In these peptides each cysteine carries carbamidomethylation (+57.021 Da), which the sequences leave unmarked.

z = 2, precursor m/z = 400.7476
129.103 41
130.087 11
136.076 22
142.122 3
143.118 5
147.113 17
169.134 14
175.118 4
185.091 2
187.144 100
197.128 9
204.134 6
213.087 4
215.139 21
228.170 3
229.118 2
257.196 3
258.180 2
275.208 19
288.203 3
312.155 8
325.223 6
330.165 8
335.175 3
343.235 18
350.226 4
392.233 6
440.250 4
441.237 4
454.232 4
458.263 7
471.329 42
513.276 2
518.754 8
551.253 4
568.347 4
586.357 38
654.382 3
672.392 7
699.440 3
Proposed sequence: TLDPVKK [probable]
Elemental formula: C36H65N9O11; Theoretical neutral mass: 799.4804 Da; Mass error: +0.4 ppm; Share of listed intensity explained: 76%; From protein: Luminal-binding protein 2 (bip2, Q8T869); Protein positions: 341-347; Organism: Dictyostelium discoideum; Neutral mass: 799.481 Da; Residues whose order the peaks leave open: P4-V5
Interpreted peaks:
129.103 41 y1-H2O
130.087 11 y1-NH3
136.076 22 ?
142.122 3 ?
143.118 5 ?
147.113 17 y1
169.134 14 ?
175.118 4 ?
185.091 2 int(DP-CO)
187.144 100 a2
197.128 9 b2-H2O
204.134 6 ?
213.087 4 int(DP)
215.139 21 b2
228.170 3 int(VK)
229.118 2 int(LD)
257.196 3 y2-H2O
258.180 2 y2-NH3
275.208 19 y2
288.203 3 ?
312.155 8 b3-H2O
325.223 6 int(PVK)
330.165 8 b3
335.175 3 ?
343.235 18 ?
350.226 4 y6++
392.233 6 precursor-NH3++
440.250 4 int(DPVK)
441.237 4 ?
454.232 4 ?
458.263 7 ?
471.329 42 y4
513.276 2 ?
518.754 8 ?
551.253 4 ?
568.347 4 y5-H2O
586.357 38 y5
654.382 3 b6
672.392 7 ?
699.440 3 y6

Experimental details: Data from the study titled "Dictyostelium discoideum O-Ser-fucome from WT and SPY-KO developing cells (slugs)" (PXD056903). The analysed material came from Dictyostelium discoideum. Sample details: strain: AX3; genotype: wild type; treatment: immunoprecipitation with anti-O-Ser-fucose antibody; extract: anti-FOS immunoprecipitate. enzyme=trypsin. Instrument: Q Exactive Plus (fragmentation by HCD).